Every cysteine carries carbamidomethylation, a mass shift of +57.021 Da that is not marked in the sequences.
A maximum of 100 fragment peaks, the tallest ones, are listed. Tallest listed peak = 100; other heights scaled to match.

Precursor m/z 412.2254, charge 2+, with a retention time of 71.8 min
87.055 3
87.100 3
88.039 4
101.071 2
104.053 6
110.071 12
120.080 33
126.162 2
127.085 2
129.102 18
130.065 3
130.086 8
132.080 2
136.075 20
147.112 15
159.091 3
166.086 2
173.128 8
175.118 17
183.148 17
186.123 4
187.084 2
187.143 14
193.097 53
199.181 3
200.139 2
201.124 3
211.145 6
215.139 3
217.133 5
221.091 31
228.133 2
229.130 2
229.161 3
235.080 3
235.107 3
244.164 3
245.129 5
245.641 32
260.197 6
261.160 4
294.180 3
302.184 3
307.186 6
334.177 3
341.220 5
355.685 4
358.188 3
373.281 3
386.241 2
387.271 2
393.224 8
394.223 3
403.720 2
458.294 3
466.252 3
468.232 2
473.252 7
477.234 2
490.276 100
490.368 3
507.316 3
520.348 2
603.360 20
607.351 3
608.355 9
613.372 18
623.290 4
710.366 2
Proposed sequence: GYLPFAR [80%]
Precursor neutral mass: 822.436 Da
Explained peaks: 175.118: y(1) +R; 393.224: y(3) +FA; 490.276: y(4) +P; 245.641: y(4)^2; 603.360: y(5) +L; 302.184: y(5)^2; 221.091: b(2) +GY; 334.177: b(3) +L; 229.130: y(2)-NH3; 473.252: y(4)-NH3; 193.097: a(2); 183.148: LP-CO internal; 211.145: LP internal; 217.133: PF-CO internal; 245.129: PF internal; 120.080: F immonium; 136.075: Y immonium

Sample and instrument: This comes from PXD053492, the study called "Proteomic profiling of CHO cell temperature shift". Species sampled: Cricetulus griseus. Protease: trypsin. The mass spectrometer used was Orbitrap Eclipse, with HCD as the fragmentation method.